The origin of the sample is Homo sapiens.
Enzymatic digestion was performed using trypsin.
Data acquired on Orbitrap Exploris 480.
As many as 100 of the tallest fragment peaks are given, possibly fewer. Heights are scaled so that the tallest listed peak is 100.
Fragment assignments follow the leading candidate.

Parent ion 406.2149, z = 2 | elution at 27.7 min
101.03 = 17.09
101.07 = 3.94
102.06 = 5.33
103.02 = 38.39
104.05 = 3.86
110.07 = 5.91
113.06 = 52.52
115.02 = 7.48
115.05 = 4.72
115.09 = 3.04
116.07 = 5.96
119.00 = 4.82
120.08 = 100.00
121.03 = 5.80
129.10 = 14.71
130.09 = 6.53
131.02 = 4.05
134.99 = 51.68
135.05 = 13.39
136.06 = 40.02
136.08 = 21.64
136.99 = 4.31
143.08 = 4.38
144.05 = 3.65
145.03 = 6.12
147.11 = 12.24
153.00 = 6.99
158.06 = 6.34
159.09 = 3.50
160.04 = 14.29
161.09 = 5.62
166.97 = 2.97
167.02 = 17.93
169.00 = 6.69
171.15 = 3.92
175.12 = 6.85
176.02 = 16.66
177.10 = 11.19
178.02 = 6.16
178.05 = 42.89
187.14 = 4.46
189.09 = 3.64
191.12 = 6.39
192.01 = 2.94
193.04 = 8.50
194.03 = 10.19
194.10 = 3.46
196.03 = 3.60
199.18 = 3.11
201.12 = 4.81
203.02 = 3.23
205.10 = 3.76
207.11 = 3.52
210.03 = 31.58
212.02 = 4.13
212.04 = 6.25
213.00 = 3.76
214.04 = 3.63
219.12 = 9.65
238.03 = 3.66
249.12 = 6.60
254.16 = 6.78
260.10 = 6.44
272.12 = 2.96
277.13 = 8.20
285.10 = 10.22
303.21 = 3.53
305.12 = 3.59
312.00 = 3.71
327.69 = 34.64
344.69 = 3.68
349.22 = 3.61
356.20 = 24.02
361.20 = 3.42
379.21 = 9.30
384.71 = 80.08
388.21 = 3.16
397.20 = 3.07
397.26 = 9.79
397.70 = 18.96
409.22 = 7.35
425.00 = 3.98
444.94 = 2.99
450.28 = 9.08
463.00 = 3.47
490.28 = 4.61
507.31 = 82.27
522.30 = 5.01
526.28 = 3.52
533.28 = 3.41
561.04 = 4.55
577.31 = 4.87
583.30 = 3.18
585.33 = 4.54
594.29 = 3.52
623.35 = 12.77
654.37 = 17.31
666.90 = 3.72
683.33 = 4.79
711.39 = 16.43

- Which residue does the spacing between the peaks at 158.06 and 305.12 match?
  With a residue mass of 147.07, phenylalanine (F) matches the gap of 147.06.

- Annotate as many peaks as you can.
  147.11: y1 +K | 303.21: y2 +R | 450.28: y3 +F | 507.31: y4 +G | 254.16: y4++ | 654.37: y5 +F | 327.69: y5++ | 711.39: y6 +G | 356.20: y6++ | 101.03: b1 +(+43.01)-G | 158.06: b2 +G | 305.12: b3 +F | 129.10: y1-H2O | 130.09: y1-NH3 | 490.28: y4-NH3 | 277.13: a3 | 397.70: prec-NH3++ | 361.20: internal-GFR | 120.08: imm F

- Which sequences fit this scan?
  - (+43.01)-GGFGFRK (confidence 85%)